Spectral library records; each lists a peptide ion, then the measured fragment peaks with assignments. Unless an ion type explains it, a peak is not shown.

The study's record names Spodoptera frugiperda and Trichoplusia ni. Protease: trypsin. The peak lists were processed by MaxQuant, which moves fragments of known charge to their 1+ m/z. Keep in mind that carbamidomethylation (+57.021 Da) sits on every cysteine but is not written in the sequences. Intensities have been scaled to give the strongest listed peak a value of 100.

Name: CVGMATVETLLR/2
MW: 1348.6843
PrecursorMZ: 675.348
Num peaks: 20
129.102 14 int. VG-CO
133.043 30 a1
157.097 7 int. VG
173.129 6 int. TV-CO
175.119 21 y1
187.144 4 int. TL-CO
197.128 5 int. TL-H2O
201.123 6 int. TV
215.139 7 int. TL
232.111 100 a2
260.106 20 b2
288.203 6 y2
317.128 44 b3
502.334 10 y4
631.377 8 y5
730.448 9 y6
831.493 22 y7
902.531 32 y8
1033.571 12 y9
1090.592 76 y10
Confidence in the match: 0.99

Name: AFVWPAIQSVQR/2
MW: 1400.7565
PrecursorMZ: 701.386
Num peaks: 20
120.081 11 immonium F
141.102 2 int. PA-CO
159.092 27 immonium W
169.097 8 int. PA
175.119 8 y1
191.118 17 a2
219.113 43 b2
282.181 5 int. PAI
286.154 5 y2-NH3
303.178 1 y2
318.181 15 b3
410.240 3 int. PAIQ
489.279 6 y4
504.261 6 b4
617.336 7 y5
801.458 11 y7
881.489 4 y8-NH3
898.511 100 y8
1084.589 16 y9
1183.664 2 y10
Confidence in the match: 0.99

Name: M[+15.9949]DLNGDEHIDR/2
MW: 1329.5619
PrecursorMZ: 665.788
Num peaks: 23
110.072 34 immonium H
175.119 100 y1
199.071 24 b2-CH4SO
235.075 6 a2
245.059 9 b2-H2O
249.099 6 int. EH-H2O
263.070 85 b2
267.109 8 int. EH
290.146 32 y2
312.155 24 b3-CH4SO
348.158 5 a3
358.143 6 b3-H2O
376.153 41 b3
403.230 22 y3
540.290 41 y4
669.332 48 y5
784.357 13 y6
841.379 67 y7
938.396 29 y8-NH3
955.421 85 y8
1051.485 15 y9-NH3
1068.507 24 y9
1183.535 9 y10
Confidence in the match: 0.99

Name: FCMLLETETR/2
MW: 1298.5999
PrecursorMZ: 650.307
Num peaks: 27
120.081 100 immonium F
133.043 7 immonium C(cam)
158.093 6 y1-NH3
175.119 26 y1
199.181 26 int. LL-CO
213.087 5 int. ET-H2O
215.139 4 int. LE-CO
217.137 6 int. ML-CO
227.175 9 int. LL
231.097 4 int. ET
243.133 4 int. LE
245.132 6 int. ML
259.140 8 y2-NH3
276.167 36 y2
280.111 15 a2
308.106 79 b2
405.162 11 int. CML
405.211 4 y3
439.147 15 b3
489.232 4 y4-NH3
506.258 24 y4
617.290 5 y5-H2O
635.299 30 y5
748.383 53 y6
861.468 45 y7
992.508 64 y8
1152.539 7 y9
Confidence in the match: 0.99